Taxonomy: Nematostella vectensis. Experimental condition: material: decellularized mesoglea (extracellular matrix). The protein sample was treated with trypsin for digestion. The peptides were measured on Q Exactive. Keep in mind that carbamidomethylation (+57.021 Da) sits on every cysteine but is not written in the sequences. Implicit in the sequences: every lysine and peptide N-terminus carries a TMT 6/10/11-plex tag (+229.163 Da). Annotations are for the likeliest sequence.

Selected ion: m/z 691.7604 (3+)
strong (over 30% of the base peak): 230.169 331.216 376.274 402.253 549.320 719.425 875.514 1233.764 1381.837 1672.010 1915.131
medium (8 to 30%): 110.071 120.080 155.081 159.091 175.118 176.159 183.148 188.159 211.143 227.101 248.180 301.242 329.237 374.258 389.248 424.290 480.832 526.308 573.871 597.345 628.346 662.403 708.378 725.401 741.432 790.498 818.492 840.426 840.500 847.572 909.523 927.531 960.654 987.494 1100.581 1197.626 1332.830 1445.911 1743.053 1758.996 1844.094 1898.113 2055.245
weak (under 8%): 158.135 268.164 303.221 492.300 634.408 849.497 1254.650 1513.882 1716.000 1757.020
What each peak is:
y1 +K: 376.27
y3 +NK: 847.57
y3²⁺: 424.29
y4 +L: 960.65
y4²⁺: 480.83
y5²⁺ +W: 573.87
y6 +S: 1233.76
y7 +V: 1332.83
y8 +I: 1445.91
y10 +PE: 1672.01
y11 +A: 1743.05
b1 +T: 331.22
b2 +A: 402.25
b4 +PE: 628.35
b5 +I: 741.43
b6 +V: 840.50
b7 +S: 927.53
b11²⁺: 849.50
b7-H2O: 909.52
a1: 303.22
a2: 374.26
imm W: 159.09
cleaved tag: 230.17
Top candidate: TAPEIVSWLNKK [0.99]
Modifications: only the fixed ones
Error: -0.4 ppm
Matched intensity: 40%
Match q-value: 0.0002
Source protein: Protein disulfide-isomerase (NEMVEDRAFT_v1g118540, A7SHH5)
Observed mass: 2072.259 Da
Order not fixed by the main ion series: P3-E4, N10-K11